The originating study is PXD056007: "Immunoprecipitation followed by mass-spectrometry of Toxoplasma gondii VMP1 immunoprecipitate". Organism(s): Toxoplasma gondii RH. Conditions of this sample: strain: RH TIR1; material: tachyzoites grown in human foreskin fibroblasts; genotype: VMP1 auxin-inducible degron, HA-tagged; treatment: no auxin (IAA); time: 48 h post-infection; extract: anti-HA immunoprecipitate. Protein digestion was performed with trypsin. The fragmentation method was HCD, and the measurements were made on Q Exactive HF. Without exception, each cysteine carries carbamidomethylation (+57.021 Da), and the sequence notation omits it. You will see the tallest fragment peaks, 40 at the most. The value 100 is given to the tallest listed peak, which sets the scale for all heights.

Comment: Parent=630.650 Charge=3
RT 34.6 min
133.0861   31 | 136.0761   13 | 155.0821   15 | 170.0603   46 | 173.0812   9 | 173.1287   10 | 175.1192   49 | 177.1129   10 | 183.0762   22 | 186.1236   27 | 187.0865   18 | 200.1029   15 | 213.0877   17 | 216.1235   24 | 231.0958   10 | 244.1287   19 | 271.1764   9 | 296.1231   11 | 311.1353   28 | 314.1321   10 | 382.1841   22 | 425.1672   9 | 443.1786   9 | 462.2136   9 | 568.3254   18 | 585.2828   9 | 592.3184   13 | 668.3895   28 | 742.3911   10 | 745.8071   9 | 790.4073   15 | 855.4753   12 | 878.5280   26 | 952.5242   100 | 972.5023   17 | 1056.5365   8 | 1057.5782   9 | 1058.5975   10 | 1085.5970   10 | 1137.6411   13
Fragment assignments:
- a2, 155.0821
- y1, 175.1192
- b2, 183.0762
- internal PDT-H2O, 296.1231
- b3, 311.1353
- internal PDT, 314.1321
- internal PDTE, 443.1786
- y4, 568.3254
- y14++, 790.4073
- y7, 855.4753
- y8, 952.5242
- y10, 1137.6411
Proposed peptides:
  [-17.0265]-QAQPDTEGKPSTVFVFR, 90%
Formula: C85H128N22O27
Monoisotopic mass: 1888.9319 Da
Explained intensity: 40%
Cleavages seen: 7 of 16
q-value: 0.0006
Observed mass: 1888.928 Da
Order not fixed by the main ion series: Q1-A2, P4-E7, G8-K9, S11-V13, F14-F16